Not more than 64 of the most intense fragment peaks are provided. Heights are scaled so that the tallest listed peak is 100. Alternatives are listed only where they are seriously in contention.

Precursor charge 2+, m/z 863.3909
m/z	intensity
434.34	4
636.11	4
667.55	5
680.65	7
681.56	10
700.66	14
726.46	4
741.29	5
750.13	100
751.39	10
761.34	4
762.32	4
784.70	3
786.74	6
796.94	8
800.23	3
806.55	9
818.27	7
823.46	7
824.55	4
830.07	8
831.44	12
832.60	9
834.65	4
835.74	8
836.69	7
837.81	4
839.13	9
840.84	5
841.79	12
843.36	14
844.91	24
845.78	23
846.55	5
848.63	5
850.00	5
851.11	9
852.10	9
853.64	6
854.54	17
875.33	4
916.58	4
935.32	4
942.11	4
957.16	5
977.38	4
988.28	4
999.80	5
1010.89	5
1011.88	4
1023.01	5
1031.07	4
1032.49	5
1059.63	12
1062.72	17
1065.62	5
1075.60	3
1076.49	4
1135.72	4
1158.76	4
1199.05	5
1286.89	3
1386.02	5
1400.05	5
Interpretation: INPDQVEM[Oxidation]YADSTAR
Posterior probability: 0.90
Chemical formula: C71H112N20O28S
Monoisotopic mass: 1724.7676 Da
Precursor mass error: -0.2 ppm
Share of listed intensity explained: 25%
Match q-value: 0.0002
Neutral mass: 1724.767 Da
What each peak is:
- y13^2+, 750.13
- precursor-H2O^2+, 854.54
- y9, 1059.63
- y4, 434.34

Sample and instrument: The sample under study is from Selaginella moellendorffii. The sample: run type: fraction series; material: green tissue; extract: native protein extract, size exclusion chromatography; fraction: SEC fraction 12. Protease used: trypsin. MS/MS acquired on Orbitrap Fusion Lumos. Low-resolution MS/MS; allow 0.5 m/z on fragment masses.